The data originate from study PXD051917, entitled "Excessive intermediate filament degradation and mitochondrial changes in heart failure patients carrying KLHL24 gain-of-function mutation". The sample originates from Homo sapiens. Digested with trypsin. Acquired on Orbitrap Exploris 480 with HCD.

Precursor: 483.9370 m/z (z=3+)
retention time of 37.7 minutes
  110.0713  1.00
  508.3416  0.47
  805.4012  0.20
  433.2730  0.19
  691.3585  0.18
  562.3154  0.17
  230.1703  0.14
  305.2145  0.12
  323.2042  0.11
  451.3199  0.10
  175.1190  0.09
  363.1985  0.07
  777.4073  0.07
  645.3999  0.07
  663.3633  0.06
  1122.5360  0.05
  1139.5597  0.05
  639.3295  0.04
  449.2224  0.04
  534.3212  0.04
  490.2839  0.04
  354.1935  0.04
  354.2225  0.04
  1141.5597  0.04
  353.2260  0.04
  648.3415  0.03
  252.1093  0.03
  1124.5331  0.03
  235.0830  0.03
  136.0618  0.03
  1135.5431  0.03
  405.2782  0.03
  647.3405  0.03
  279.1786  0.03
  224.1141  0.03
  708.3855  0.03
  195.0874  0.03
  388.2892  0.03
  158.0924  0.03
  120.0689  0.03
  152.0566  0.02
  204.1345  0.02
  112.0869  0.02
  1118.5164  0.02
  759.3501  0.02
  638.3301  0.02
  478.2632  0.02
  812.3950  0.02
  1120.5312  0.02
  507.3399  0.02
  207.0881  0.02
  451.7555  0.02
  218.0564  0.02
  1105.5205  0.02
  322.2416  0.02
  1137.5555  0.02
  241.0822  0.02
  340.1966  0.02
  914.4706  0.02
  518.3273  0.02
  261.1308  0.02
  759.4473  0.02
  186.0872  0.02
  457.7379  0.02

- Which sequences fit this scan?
  [+304.2071]-QEENHGK[+304.2071] (99%)

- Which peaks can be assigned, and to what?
  451.3199 -> y1, 508.3416 -> y2, 645.3999 -> y3, 323.2042 -> y3^2, 759.4473 -> y4, 433.2730 -> b1, 562.3154 -> b2, 691.3585 -> b3, 805.4012 -> b4, 405.2782 -> a1, 534.3212 -> a2, 663.3633 -> a3, 777.4073 -> a4, 478.2632 -> prec-17^3, 195.0874 -> internal HG, 224.1141 -> internal NH-28, 252.1093 -> internal NH, 110.0713 -> immonium H, 305.2145 -> whole tag

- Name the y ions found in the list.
  y1, y2, y3 and y4.

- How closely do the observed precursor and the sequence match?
  A theoretical m/z of 483.9362 puts the error at +1.6 ppm.

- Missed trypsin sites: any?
  Zero missed sites.

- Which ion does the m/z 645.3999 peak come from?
  At m/z 645.3999 the ion is y3, which denotes the last 3 residues (HGK), charge 1+.